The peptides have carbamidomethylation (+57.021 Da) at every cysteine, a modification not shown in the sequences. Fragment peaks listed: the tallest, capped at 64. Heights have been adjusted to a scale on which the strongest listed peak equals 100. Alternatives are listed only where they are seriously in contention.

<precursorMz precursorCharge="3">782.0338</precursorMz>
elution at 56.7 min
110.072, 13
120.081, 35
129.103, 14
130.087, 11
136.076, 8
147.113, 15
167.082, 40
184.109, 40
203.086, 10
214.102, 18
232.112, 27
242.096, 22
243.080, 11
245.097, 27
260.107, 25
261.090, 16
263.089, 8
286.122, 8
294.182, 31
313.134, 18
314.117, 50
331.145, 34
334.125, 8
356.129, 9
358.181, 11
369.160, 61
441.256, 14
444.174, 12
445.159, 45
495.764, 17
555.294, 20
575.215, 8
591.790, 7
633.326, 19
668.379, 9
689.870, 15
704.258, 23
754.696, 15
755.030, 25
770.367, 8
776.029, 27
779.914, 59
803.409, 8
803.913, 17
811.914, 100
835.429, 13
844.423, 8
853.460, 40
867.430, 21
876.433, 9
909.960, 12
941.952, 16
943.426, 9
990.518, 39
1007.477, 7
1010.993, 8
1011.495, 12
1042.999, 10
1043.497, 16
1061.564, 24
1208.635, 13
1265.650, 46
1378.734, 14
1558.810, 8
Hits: {"QMAMMEPM[Oxidation]IGFAHGQINFFK": "99%"}
Mods: oxidation on M8
Formula: C105H158N26O27S4
Monoisotopic mass: 2343.0673 Da
Error: +5.2 ppm
Explained intensity: 79%
Cleavages seen: 16 of 19
Source protein: DCC-interacting protein 13-beta (APPL2, Q8NEU8)
Neutral mass: 2343.080 Da
Identified fragments:
110.072, 13 "imm(H)"
120.081, 35 "imm(F)"
129.103, 14 "y1-H2O"
130.087, 11 "y1-NH3"
136.076, 8 "unassigned"
147.113, 15 "y1"
167.082, 40 "unassigned"
184.109, 40 "unassigned"
203.086, 10 "int MA"
214.102, 18 "unassigned"
232.112, 27 "a2"
242.096, 22 "b2-H2O"
243.080, 11 "b2-NH3"
245.097, 27 "int PM[Oxidation]"
260.107, 25 "b2"
261.090, 16 "int ME"
263.089, 8 "int MM"
286.122, 8 "unassigned"
294.182, 31 "y2"
313.134, 18 "b3-H2O"
314.117, 50 "b3-NH3"
331.145, 34 "b3"
334.125, 8 "int MAM"
356.129, 9 "unassigned"
358.181, 11 "int PM[Oxidation]I"
369.160, 61 "unassigned"
441.256, 14 "y3"
444.174, 12 "b4-H2O"
445.159, 45 "b4-NH3"
495.764, 17 "y8^2"
555.294, 20 "y4"
575.215, 8 "b5-H2O"
591.790, 7 "unassigned"
633.326, 19 "y11^2"
668.379, 9 "y5"
689.870, 15 "y12^2"
704.258, 23 "b6-H2O"
754.696, 15 "unassigned"
755.030, 25 "unassigned"
770.367, 8 "unassigned"
776.029, 27 "precursor-H2O^3"
779.914, 59 "y14-CH4SO^2"
803.409, 8 "y14-NH3^2"
803.913, 17 "unassigned"
811.914, 100 "y14^2"
835.429, 13 "unassigned"
844.423, 8 "unassigned"
853.460, 40 "y7"
867.430, 21 "y15-H2O^2"
876.433, 9 "y15^2"
909.960, 12 "y16-CH4SO^2"
941.952, 16 "y16^2"
943.426, 9 "b17-H2O^2"
990.518, 39 "y8"
1007.477, 7 "y17^2"
1010.993, 8 "y18-CH4SO^2"
1011.495, 12 "y18-CH4SO^2 iso1"
1042.999, 10 "y18^2"
1043.497, 16 "y18^2 iso1"
1061.564, 24 "y9"
1208.635, 13 "y10"
1265.650, 46 "y11"
1378.734, 14 "y12"
1558.810, 8 "unassigned"

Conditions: The sample was sourced from Homo sapiens. The enzyme used for digestion was trypsin. Precursors were fragmented using HCD.